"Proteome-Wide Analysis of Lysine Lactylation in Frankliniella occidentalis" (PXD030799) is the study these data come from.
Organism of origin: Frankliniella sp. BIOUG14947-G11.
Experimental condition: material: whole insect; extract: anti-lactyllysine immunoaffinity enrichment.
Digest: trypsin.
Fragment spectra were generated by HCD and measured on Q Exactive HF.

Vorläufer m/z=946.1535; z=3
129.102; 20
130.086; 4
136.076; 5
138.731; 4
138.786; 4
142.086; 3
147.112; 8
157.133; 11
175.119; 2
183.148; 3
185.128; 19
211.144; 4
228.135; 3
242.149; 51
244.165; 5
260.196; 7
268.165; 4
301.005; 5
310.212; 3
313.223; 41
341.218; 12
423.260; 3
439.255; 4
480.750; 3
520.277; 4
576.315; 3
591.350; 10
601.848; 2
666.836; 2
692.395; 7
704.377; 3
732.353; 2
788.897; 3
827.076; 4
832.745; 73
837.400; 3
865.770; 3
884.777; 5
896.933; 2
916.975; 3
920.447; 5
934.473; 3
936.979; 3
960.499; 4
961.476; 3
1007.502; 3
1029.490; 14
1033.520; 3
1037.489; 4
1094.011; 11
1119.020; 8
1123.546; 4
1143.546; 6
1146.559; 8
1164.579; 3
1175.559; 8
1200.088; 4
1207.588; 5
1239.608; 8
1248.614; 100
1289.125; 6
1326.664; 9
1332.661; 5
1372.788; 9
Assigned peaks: 147.11 is y1 | 260.20 is y2 | 423.26 is y3 | 591.35 is y5 | 692.40 is y6 | 960.50 is y8 | 480.75 is y8++ | 1146.56 is y10 | 1332.66 is y11 | 666.84 is y11++ | 732.35 is y12++ | 788.90 is y13++ | 896.93 is y15++ | 1029.49 is y17++ | 1094.01 is y18++ | 1143.55 is y19++ | 1200.09 is y20++ | 1248.61 is y21++ | 865.77 is y22+++ | 1326.66 is y23++ | 884.78 is y23+++ | 185.13 is b2 | 242.15 is b3 | 341.22 is b4 | 1007.50 is b18++ | 1123.55 is b20++ | 1207.59 is b22++ | 1289.13 is b23++ | 129.10 is y1-H2O | 130.09 is y1-NH3 | 837.40 is y14-H2O++ | 1239.61 is y21-H2O++ | 157.13 is a2 | 313.22 is a4 | 183.15 is int PL-CO | 211.14 is int PL | 310.21 is int VPL | 439.26 is int PLVE | 576.32 is int PLVEH | 136.08 is imm Y
Likeliest peptide: ALGVPLVEHQTDLMK(cm)GEHMTPAYLK (more likely than not, 75%)
Precursor neutral mass: 2835.439 Da